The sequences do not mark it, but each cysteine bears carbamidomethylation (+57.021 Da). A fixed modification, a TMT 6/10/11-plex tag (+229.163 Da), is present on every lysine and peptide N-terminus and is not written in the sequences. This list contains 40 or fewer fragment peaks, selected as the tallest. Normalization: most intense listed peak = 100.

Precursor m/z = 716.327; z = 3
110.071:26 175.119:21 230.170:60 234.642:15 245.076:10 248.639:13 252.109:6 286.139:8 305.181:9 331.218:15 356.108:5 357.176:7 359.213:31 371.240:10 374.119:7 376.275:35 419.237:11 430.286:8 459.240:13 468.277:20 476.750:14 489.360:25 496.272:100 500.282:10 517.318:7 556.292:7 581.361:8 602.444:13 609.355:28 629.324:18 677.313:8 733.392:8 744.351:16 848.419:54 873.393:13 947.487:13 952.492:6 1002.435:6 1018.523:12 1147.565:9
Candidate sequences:
1) EHLLDDEEEDEEIM[+15.9949]R | 90%
Calculated mass: 2145.9575 Da; Matched intensity: 65%; Observed mass: 2145.959 Da
Matched peaks:
110.071	Imm-H
175.119	y1
230.170	cleaved tag
245.076	int. DE
248.639	b2++
305.181	b3++
331.218	a1
356.108	int. DEE-H2O
359.213	b1
371.240	y3-CH4SO
374.119	int. DEE
419.237	b5++
468.277	a2
476.750	b6++
496.272	b2
500.282	y4-CH4SO
581.361	a3
609.355	b3
629.324	y5-CH4SO
744.351	y6-CH4SO
873.393	y7-CH4SO
952.492	b6
1002.435	y8-CH4SO
Likely also present: TVSSEDVAEM[+15.9949]HNILK, charge 3, m/z 716.39; its peaks: y1 376.275, b2 430.286, y2 489.360, b3 517.318, y3 602.444, b5 733.392, b6 848.419, b7 947.487, b8 1018.523, b9 1147.565

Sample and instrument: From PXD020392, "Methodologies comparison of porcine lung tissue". Source organism: Sus scrofa domesticus. Experimental condition: material: lung tissue; tmt mix: control and hydrogen sulfide inhalation lung samples; fraction: fraction 4. Enzymatic digestion was performed using trypsin. Instrument: Orbitrap Fusion Lumos, HCD.